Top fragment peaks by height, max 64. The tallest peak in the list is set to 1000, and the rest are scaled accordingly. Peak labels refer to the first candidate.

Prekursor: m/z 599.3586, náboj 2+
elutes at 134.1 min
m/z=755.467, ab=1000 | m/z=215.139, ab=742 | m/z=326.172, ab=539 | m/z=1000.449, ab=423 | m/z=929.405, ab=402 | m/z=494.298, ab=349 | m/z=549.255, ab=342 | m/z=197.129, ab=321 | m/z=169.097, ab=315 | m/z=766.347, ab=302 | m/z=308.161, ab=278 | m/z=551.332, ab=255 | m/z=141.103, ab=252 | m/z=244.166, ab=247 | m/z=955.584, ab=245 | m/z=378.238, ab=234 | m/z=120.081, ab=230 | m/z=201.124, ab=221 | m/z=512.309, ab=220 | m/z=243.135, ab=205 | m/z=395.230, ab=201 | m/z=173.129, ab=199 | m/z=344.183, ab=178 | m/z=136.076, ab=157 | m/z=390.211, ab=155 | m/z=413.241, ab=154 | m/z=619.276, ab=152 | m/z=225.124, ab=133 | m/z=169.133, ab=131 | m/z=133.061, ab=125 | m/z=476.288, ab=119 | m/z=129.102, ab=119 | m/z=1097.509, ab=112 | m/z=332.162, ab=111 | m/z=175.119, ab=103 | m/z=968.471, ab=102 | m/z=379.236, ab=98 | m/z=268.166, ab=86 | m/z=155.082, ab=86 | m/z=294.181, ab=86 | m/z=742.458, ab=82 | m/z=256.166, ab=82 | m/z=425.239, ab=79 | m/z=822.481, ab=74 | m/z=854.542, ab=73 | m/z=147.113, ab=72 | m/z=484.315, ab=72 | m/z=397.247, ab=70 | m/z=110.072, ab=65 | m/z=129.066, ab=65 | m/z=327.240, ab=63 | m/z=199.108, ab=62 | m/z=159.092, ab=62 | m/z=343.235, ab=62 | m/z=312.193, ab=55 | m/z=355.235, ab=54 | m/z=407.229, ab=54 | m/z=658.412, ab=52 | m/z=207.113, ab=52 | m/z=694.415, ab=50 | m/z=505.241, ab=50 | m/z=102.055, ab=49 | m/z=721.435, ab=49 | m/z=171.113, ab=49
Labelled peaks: 147.11 y1+ +K, 244.17 y2+ +P, 343.24 y3+ +V, 658.41 y6+ +TLT, 755.47 y7+ +P, 378.24 y7++, 854.54 y8+ +V, 955.58 y9+ +T, 243.14 b2+ +EI, 344.18 b3+ +T, 129.10 y1-H2O+, 225.12 b2-H2O+, 326.17 b3-H2O+, 425.24 b4-H2O+, 102.06 a1+, 215.14 a2+, 294.18 int. PTL-H2O, 312.19 int. PTL, 413.24 int. PTLT, 512.31 int. PTLTV
Best match: EITVPTLTVPK
Chance of being right: 99%
Alternative assignments: n/a
Modified residues: none
Molecular formula: C55H96N12O17
Calculated monoisotopic mass: 1196.7016 Da
Precursor neutral mass: 1196.703 Da
Order taken from the database: E1-I2, T6-T8

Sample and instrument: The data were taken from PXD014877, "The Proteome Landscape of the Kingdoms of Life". Enzymatic digestion was performed using trypsin. Peptides were fragmented with HCD and the spectra were recorded on Q Exactive.